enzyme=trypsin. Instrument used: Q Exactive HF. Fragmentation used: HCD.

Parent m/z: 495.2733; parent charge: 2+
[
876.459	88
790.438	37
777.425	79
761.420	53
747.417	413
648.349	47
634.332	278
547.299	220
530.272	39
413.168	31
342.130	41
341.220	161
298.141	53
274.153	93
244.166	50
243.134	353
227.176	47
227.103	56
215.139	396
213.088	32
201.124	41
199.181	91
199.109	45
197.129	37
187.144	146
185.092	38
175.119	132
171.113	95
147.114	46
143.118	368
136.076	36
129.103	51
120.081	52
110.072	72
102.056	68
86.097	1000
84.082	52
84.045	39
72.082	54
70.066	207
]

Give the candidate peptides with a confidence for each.
IEISPFQR
Probability: 99%

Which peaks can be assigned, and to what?
70.066	P immonium
84.045	E-H2O immonium
86.097	L/I immonium
102.056	E immonium
120.081	F immonium
175.119	y1
185.092	int. SP
201.124	int. IS
215.139	a2
243.134	b2
274.153	y4++
530.272	y4-NH3
547.299	y4
634.332	y5
747.417	y6
876.459	y7

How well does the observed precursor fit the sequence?
Calc. m/z 495.2744, error -2.2 ppm.